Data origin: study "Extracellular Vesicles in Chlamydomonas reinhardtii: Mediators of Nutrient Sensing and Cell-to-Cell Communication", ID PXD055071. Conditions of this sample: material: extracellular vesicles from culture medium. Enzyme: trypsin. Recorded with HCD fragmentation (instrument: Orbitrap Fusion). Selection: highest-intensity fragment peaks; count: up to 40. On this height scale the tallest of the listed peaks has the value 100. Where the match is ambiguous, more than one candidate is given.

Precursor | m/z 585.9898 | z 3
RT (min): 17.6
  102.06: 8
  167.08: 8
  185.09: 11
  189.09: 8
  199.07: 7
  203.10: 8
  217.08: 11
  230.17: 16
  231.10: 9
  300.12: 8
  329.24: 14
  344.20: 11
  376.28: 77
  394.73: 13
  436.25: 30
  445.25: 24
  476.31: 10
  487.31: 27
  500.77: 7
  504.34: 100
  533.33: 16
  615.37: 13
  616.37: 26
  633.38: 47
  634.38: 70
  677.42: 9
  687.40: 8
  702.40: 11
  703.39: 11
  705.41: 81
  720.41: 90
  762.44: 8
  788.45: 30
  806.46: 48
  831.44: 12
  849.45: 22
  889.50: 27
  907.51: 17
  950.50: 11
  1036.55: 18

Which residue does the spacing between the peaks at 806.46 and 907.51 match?
The spacing comes out at 101.05. That corresponds to threonine (T), residue mass 101.05.

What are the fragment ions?
immonium E (102.06); internal TT-H2O (185.09); internal ES-CO (189.09); internal ES-H2O (199.07); internal TT (203.10); internal ES (217.08); whole tag (230.17); internal TE (231.10); b(1) (329.24); y(1) (376.28); b(2) (476.31); y(2)-NH3 (487.31); y(2) (504.34); b(3) (533.33); y(3)-H2O (615.37); b(4)-H2O (616.37); y(3) (633.38); b(4) (634.38); a(5) (677.42); b(5)-H2O (687.40); y(4)-H2O (702.40); y(4)-NH3 (703.39); b(5) (705.41); y(4) (720.41); b(6)-H2O (788.45); b(6) (806.46); y(5)-H2O (831.44); y(5) (849.45); b(7)-H2O (889.50); b(7) (907.51); y(6) (950.50); b(8) (1036.55)

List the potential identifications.
#1 [TMT6plex]-VFGTATTESEQK[TMT6plex]: 0.99

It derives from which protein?
Large ribosomal subunit protein uL4 C-terminal domain-containing protein (CHLRE_09g397697v5, A8J0I0), residues 263 to 274.

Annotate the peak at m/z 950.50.
The ion y(6) accounts for m/z 950.50: the last 6 residues (TESEQK), charge 1+.

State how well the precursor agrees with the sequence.
Referenced to the computed m/z of 585.9892, the error is +1.1 ppm.

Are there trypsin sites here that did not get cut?
No missed sites.